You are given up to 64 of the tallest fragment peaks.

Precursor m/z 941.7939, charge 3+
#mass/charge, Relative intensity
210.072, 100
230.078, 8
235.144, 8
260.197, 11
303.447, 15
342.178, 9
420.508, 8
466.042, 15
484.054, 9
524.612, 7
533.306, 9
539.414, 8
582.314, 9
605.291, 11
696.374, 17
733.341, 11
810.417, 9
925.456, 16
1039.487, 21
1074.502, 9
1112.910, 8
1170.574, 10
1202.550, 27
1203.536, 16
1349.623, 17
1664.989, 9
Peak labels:
1202.550 → y9+
1039.487 → y8+
696.374 → y5+
1349.623 → y10+
1203.536 → y9+ M+1
925.456 → y7+
733.341 → b6+
260.197 → y2+
605.291 → b5+
1170.574 → b10-NH3+
533.306 → y4+
1074.502 → b9+
342.178 → int LNN
810.417 → y6+
230.078 → int DN
235.144 → a2+
Interpretation: YVDNLQLNNISSIFYNN[Deamidated]NYC[Carbamidomethyl]IIK
Reliability: 70%
Next best: YVDNLQLNNISSIFYNNN[Deamidated]YC[Carbamidomethyl]IIK [20%]; YVDNLQLNNISSIFYN[Deamidated]NNYC[Carbamidomethyl]IIK [10%]
Measured neutral mass: 2822.360 Da

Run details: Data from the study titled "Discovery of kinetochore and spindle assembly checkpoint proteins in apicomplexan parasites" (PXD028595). The biological material was derived from Plasmodium berghei anka. Sample conditions: strain: ANKA; extract: immunoprecipitation (on-bead digest). MS used: Q Exactive HF.